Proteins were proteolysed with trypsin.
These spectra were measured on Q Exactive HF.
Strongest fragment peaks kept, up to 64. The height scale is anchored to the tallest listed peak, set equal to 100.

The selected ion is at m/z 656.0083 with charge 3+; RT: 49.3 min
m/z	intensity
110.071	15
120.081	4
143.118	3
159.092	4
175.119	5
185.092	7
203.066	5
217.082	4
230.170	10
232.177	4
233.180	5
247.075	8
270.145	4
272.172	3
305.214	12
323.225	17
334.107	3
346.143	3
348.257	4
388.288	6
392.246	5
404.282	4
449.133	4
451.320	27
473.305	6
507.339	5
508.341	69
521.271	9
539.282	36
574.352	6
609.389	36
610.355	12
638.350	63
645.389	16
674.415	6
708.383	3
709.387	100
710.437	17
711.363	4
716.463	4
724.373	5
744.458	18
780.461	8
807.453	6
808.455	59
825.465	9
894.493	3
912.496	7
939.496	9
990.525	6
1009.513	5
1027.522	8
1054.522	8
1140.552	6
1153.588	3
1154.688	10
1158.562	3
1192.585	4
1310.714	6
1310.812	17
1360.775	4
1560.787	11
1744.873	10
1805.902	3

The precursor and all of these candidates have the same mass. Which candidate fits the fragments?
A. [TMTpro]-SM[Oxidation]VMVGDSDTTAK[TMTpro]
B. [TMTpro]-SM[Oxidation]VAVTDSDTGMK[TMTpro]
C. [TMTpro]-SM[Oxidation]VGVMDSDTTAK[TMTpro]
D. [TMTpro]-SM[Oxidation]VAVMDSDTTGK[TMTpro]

D
Matched b and y ions per candidate: 5 for A, 7 for B, 5 for C and 15 for D.

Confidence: 99%
Peak labels:
203.066 DS internal
217.082 DT internal
247.075 MD internal
305.214 whole tag
334.107 MDS internal
346.143 VMD internal
392.246 b1
449.133 MDSD internal
451.320 y1
508.341 y2
521.271 b2-H2O
539.282 b2
574.352 b3-CH4SO
609.389 y3
610.355 a3
638.350 b3
645.389 b4-CH4SO
709.387 b4
710.437 y4
744.458 b5-CH4SO
780.461 a5
807.453 y5-H2O
808.455 b5
825.465 y5
894.493 y6-H2O
912.496 y6
939.496 b6
990.525 b7-CH4SO
1009.513 y7-H2O
1027.522 y7
1054.522 b7
1140.552 y8-H2O
1158.562 y8
1192.585 b9-CH4SO